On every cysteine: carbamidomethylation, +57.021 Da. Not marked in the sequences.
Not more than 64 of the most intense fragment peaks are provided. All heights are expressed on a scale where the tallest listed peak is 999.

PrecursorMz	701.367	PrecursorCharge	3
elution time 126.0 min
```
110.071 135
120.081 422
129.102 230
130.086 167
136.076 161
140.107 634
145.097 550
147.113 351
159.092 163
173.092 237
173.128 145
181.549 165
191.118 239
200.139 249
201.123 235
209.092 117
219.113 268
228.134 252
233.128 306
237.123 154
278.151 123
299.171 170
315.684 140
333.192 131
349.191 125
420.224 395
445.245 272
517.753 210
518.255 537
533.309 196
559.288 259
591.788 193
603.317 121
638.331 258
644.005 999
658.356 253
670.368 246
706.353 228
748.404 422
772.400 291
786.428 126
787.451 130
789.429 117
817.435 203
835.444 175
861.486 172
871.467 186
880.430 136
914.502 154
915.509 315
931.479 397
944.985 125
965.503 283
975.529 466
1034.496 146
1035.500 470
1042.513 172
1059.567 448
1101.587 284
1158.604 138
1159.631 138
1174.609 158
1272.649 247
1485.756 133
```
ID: TAPYK(+56.03)NVNVQNFHISWK - 0.90
Modifications: propionylation on K5
Elemental formula: C98H144N26O26
Monoisotopic mass: 2101.0745 Da
Cleavages seen: 12 of 16
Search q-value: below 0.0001
Protein: Alpha-actinin-4 (ACTN4, O43707)
Residues: 177-193
Taxon: Homo sapiens
Measured neutral mass: 2101.079 Da
Ion assignments: 147.113 y1+; 333.192 y2+; 420.224 y3+; 533.309 y4+; 670.368 y5+; 817.435 y6+; 931.479 y7+; 1158.604 y9+; 1272.649 y10+; 1485.756 y12+; 835.444 y13++; 965.503 y15++; 644.005 y15+++; 173.092 b2+; 129.102 y1-H2O+; 130.086 y1-NH3+; 1042.513 y8-NH3+; 145.097 a2+; 445.245 internal PYK(+56.03); 559.288 internal PYK(+56.03)N; 658.356 internal PYK(+56.03)NV; 772.400 internal PYK(+56.03)NVN; 110.071 imm(H); 120.081 imm(F); 136.076 imm(Y); 159.092 imm(W)

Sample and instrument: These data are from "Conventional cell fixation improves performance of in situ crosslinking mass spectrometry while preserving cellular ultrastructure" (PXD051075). Species in the dataset: Escherichia coli and Homo sapiens. Experimental condition: strain: A549; material: cells; treatment: no fixation; dose: 1 mM labeling reagent; time: 30 min labeling; medium: Ham's F-12K with 10% FBS. enzyme=trypsin. Instrument = Orbitrap Eclipse; fragmentation = HCD.